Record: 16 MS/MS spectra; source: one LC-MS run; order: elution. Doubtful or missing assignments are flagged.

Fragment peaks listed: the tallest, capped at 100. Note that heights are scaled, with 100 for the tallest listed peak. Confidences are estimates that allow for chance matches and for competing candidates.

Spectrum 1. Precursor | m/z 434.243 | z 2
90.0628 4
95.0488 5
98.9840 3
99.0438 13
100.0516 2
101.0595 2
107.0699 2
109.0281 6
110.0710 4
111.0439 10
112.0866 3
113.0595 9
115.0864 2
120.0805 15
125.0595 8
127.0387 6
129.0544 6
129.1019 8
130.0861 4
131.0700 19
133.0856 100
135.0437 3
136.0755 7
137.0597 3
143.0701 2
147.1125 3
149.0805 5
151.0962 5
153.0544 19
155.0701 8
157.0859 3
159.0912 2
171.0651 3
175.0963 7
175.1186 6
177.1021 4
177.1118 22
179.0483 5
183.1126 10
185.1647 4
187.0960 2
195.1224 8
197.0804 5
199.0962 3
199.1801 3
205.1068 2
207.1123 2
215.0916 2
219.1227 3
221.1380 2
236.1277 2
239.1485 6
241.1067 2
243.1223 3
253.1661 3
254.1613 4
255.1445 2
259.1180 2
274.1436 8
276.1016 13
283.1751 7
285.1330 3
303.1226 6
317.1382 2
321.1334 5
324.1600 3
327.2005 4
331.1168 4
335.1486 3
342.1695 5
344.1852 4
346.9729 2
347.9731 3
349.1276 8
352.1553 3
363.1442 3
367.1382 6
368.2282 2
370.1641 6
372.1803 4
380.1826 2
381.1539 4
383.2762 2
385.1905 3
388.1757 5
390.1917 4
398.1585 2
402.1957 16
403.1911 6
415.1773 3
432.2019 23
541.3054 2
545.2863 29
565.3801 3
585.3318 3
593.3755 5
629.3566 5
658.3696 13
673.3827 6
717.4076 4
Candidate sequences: not identified
Neutral mass: 866.471 Da

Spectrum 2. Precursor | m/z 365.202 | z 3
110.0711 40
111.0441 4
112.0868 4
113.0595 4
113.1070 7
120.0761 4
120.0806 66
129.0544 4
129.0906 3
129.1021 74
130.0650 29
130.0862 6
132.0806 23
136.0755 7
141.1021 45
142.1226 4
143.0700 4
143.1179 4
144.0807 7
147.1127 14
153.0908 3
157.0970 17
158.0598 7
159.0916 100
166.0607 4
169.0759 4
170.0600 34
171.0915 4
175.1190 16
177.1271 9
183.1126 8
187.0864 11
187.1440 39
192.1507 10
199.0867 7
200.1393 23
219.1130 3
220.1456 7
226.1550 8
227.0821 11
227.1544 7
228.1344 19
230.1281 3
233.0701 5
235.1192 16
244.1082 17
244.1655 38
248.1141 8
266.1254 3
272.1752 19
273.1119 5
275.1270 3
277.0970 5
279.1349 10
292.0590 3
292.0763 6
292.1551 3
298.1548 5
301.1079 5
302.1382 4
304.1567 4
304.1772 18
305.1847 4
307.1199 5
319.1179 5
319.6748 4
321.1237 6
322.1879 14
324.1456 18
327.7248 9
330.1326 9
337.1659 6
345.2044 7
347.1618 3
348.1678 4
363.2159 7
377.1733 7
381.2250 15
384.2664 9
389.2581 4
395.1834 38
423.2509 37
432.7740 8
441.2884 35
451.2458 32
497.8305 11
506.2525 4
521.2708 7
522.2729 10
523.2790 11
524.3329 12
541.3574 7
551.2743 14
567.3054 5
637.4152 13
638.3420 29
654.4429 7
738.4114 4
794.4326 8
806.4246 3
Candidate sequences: {"IWGVAWHPK": "very likely, 90%"}
Protein: Probable cytosolic iron-sulfur protein assembly protein Ciao1 (Ciao1, Q7K1Y4); Position in protein: 17-25; Neutral mass: 1092.584 Da; Order taken from the database: I1-W2, G3-V4
Fragment ions: Imm-H 110.0711; y1-18 129.1021; y1-17 130.0862; y1 147.1127; Imm-W 159.0916; y2-18 226.1550; internal GVA 228.1344; y2 244.1655; a2 272.1752; y5^2 319.6748; y3-18 363.2159; y3 381.2250; internal AWH 395.1834; y4 567.3054; y5 638.3420; y7 794.4326

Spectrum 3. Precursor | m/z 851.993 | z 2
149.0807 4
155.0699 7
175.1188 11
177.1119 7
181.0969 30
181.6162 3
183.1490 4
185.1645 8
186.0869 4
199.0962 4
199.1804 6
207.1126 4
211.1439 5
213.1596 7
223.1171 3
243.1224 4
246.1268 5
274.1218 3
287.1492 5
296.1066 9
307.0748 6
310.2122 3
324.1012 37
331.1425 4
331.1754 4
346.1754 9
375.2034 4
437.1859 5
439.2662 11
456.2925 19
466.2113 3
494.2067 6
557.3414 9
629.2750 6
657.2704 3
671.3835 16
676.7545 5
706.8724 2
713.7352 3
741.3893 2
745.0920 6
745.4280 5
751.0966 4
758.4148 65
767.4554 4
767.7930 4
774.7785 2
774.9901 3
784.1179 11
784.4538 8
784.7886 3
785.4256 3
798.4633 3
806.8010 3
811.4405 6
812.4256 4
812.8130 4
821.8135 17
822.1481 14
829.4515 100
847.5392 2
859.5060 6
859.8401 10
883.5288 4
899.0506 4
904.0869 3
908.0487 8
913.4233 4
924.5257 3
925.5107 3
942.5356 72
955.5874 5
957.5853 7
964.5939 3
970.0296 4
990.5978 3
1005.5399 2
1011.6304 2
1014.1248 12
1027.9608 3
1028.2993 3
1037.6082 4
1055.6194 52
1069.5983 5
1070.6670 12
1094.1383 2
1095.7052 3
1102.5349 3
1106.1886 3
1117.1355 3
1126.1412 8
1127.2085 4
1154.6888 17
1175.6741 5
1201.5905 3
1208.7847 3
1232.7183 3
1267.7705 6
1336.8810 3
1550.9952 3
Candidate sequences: unidentified
Neutral mass: 1701.971 Da

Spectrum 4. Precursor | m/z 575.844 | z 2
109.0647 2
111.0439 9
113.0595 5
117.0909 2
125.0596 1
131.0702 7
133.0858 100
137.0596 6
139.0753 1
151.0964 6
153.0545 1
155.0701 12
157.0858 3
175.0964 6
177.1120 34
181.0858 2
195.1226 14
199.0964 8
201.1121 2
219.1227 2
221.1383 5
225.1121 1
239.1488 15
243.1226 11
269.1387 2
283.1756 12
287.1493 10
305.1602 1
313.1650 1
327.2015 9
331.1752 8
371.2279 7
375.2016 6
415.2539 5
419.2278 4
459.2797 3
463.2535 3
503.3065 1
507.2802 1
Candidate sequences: none found
Neutral mass: 1149.673 Da

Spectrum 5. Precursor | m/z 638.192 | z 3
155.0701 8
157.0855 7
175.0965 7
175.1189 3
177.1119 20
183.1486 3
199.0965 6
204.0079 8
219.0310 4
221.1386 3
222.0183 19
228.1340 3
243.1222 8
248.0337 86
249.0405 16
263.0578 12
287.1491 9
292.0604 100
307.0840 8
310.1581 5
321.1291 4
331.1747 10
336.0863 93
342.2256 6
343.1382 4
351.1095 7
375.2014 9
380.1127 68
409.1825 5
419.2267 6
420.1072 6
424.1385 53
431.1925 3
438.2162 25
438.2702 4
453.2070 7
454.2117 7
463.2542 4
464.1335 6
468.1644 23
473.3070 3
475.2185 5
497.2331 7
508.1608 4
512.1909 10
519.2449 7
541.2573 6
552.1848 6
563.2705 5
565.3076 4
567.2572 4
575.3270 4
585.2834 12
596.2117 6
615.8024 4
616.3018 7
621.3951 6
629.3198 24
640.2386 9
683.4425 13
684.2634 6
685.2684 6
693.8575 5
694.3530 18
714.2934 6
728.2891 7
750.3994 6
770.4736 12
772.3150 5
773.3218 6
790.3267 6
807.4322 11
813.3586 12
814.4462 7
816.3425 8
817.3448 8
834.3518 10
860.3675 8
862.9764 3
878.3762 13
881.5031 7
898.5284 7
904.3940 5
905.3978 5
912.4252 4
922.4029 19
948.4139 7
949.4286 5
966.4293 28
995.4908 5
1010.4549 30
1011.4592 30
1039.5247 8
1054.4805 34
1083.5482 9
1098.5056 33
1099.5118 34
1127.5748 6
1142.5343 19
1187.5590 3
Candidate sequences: unassigned
Neutral mass: 1911.554 Da

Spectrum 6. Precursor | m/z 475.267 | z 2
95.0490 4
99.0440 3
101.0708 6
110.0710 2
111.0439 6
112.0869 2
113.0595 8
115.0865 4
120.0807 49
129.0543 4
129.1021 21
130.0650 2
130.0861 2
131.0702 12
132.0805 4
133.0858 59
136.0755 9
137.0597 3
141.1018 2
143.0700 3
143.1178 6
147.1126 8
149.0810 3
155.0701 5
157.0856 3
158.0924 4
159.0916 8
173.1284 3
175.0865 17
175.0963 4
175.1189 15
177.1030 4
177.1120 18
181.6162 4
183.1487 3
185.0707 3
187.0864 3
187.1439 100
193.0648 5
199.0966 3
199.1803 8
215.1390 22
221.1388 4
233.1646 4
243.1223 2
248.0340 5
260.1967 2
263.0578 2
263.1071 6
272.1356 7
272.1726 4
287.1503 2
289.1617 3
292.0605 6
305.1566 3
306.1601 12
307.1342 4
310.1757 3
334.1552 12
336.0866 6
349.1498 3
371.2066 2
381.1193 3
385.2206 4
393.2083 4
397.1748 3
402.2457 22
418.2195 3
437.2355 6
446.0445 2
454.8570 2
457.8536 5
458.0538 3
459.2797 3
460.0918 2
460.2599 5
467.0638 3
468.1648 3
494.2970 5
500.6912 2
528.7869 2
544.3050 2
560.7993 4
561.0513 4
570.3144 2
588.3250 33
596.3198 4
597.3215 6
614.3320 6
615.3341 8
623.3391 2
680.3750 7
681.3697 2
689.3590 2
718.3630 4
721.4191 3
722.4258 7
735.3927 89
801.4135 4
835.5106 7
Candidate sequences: {"TIFWLNR": "very likely, 90%"}
Protein: Transport and Golgi organization protein 11 (Tango11, Q961C9); Position in protein: 270-276; Neutral mass: 948.519 Da; Order taken from the database: T1-I2
Fragment ions: Imm-R-17 112.0869; Imm-F 120.0807; y1-17 158.0924; Imm-W 159.0916; y1 175.1189; a2 187.1439; b2 215.1390; y2-17 272.1356; y2 289.1617; internal FW-28 306.1601; internal FW 334.1552; y3-17 385.2206; y3 402.2457; y4-18 570.3144; y4 588.3250; y5-17 718.3630; y5 735.3927

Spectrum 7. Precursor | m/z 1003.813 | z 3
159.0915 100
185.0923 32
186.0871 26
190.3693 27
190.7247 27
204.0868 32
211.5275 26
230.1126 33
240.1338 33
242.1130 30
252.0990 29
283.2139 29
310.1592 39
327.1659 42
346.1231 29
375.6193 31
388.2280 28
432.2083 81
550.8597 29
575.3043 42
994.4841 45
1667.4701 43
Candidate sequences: no reliable match
Neutral mass: 3008.417 Da

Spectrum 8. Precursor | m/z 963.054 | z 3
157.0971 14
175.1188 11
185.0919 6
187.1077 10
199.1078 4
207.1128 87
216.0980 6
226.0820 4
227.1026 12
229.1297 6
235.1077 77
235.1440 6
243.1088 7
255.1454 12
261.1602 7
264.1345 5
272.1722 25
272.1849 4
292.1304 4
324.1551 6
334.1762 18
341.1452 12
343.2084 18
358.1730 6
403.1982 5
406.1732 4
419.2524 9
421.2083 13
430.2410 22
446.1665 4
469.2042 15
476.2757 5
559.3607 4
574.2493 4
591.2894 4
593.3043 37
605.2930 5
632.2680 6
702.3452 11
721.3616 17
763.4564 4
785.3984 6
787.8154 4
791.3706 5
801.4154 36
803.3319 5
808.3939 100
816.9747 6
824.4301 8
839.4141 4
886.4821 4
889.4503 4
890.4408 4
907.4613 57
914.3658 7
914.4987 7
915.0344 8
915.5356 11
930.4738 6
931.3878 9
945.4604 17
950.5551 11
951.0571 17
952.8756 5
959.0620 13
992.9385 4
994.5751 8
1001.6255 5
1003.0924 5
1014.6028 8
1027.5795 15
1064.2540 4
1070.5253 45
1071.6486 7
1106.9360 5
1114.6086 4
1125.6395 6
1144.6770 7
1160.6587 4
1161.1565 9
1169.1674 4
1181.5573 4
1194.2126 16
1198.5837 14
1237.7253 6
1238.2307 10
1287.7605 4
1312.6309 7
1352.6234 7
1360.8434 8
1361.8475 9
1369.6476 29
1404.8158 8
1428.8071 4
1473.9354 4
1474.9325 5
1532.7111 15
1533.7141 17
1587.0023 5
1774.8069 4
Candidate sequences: no peptide assigned
Neutral mass: 2886.140 Da

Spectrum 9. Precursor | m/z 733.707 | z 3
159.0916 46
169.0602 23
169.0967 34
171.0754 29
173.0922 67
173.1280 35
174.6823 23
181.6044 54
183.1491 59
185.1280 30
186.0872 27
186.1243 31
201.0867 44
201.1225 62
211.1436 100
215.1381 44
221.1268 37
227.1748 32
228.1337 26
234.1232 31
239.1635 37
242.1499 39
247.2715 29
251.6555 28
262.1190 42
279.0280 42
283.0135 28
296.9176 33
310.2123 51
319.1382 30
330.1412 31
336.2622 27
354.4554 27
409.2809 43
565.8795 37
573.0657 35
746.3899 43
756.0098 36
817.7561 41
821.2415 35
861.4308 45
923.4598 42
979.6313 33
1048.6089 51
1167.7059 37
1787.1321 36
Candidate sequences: none found
Neutral mass: 2198.099 Da

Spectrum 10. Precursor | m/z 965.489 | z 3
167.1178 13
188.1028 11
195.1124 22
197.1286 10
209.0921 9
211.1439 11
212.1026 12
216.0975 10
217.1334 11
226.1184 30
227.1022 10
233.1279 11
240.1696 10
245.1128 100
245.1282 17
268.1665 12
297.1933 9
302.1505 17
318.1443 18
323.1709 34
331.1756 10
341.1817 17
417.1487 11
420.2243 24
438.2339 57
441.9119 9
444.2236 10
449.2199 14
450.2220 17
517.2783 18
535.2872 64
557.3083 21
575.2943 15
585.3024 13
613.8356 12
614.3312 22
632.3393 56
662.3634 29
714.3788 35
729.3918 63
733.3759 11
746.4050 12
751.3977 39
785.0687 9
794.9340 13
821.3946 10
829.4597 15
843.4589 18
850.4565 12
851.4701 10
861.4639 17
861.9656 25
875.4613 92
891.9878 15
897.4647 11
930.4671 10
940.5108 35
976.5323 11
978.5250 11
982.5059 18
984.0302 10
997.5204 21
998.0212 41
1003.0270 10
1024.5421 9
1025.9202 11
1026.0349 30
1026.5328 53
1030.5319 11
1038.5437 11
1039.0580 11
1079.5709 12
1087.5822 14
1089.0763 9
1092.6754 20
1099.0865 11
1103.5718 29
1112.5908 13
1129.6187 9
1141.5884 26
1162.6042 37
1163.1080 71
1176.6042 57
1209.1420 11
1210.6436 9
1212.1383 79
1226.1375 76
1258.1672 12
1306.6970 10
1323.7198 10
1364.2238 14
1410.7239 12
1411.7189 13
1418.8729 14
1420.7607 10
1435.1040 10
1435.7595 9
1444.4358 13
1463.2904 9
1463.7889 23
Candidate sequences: no reliable match
Neutral mass: 2893.445 Da

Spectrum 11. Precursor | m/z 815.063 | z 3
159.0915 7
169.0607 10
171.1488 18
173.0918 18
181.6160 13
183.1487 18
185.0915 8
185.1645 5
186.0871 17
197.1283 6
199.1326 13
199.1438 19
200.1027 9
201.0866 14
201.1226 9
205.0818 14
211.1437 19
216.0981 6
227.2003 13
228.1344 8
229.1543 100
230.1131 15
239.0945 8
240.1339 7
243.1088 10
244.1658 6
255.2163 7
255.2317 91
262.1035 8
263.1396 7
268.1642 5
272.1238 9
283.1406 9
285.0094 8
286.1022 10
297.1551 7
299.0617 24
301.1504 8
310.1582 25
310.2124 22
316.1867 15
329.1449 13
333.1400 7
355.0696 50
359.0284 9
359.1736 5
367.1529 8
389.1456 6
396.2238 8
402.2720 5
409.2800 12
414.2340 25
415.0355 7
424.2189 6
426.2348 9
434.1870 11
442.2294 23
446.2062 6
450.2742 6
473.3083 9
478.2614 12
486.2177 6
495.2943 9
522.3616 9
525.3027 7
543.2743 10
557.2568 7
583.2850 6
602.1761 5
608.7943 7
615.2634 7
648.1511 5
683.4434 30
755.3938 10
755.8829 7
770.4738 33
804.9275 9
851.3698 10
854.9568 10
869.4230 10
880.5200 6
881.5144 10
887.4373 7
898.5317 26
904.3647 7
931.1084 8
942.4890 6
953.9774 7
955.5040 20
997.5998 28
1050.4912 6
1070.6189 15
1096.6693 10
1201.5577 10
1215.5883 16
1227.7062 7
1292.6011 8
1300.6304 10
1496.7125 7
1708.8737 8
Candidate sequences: no peptide assigned
Neutral mass: 2442.167 Da

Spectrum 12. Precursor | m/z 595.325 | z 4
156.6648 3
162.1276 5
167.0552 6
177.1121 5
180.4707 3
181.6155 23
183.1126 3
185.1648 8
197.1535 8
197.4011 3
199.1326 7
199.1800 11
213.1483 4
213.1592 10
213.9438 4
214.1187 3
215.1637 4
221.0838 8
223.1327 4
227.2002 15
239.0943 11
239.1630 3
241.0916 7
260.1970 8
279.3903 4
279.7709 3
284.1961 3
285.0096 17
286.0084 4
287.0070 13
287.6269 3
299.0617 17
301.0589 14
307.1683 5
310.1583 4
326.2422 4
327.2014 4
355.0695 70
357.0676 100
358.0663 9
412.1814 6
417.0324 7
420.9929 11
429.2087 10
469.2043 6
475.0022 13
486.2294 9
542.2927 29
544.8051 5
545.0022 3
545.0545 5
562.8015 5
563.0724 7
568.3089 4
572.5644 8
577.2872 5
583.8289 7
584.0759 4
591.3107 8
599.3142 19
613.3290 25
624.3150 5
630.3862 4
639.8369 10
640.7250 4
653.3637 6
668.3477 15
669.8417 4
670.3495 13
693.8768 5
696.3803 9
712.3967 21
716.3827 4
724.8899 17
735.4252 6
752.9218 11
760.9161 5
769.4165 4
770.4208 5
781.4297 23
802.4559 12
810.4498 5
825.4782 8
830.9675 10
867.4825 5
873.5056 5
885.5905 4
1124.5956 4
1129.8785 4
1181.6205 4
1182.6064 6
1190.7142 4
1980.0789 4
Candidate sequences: unknown
Neutral mass: 2377.271 Da

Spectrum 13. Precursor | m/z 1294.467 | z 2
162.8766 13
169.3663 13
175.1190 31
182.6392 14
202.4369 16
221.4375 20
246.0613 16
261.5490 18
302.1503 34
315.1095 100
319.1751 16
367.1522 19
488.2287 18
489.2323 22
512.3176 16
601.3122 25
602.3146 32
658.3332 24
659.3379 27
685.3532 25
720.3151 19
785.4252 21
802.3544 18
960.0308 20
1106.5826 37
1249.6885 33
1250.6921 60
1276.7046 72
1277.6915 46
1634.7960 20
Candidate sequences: none found
Neutral mass: 2586.919 Da

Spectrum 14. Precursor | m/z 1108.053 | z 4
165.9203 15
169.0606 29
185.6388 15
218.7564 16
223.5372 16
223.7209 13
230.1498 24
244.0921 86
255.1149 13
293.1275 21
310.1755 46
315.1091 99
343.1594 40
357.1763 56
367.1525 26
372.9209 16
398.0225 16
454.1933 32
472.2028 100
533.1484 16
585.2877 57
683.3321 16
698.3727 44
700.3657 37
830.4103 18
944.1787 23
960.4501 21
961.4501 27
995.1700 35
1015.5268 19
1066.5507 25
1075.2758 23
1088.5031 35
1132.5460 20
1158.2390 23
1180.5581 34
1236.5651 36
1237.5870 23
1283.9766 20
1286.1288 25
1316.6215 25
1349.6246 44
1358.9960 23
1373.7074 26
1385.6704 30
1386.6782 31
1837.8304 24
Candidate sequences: {"[Acetyl]-SGGLDILSLKEDDITKMLVATTHLGSENVNFQMEQYVYK": "very likely, 90%"}
Neutral mass: 4428.183 Da; Order taken from the database: S1-G3, S8-D13, I14-M17, L18-V29, N30-F31, M33-E34, Q35-V37, Y38-K39
Fragment ions: b2-18 169.0606; internal TK 230.1498; b3 244.0921; y2 310.1755; internal ENV 343.1594; b4 357.1763; b5-18 454.1933; b5 472.2028; b6 585.2877; y5-17 683.3321; b7 698.3727; y5 700.3657; y7 960.4501; y8 1088.5031; y22^2 1286.1288; y10 1349.6246; b13 1385.6704; b13+i 1386.6782

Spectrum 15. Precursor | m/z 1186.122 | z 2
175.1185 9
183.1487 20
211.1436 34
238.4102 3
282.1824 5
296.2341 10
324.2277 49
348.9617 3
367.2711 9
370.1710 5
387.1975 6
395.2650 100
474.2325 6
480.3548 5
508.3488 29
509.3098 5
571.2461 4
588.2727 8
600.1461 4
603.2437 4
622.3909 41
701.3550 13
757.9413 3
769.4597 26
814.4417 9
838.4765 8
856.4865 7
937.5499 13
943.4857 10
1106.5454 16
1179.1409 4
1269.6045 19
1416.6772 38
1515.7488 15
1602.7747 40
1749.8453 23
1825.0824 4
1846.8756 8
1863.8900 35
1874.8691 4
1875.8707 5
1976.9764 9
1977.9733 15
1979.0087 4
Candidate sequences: unassigned
Neutral mass: 2370.229 Da

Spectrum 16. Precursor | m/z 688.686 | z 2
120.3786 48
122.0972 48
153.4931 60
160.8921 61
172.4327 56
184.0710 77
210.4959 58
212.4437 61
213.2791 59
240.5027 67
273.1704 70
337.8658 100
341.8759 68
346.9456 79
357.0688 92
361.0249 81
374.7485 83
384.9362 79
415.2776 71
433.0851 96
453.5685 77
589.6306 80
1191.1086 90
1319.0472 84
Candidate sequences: unidentified
Neutral mass: 1375.357 Da

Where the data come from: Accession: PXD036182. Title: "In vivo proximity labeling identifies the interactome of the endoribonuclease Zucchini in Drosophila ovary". The sample was prepared from Drosophila melanogaster. The enzyme used for digestion was trypsin. Precursors were fragmented using HCD; instrument: Orbitrap Eclipse.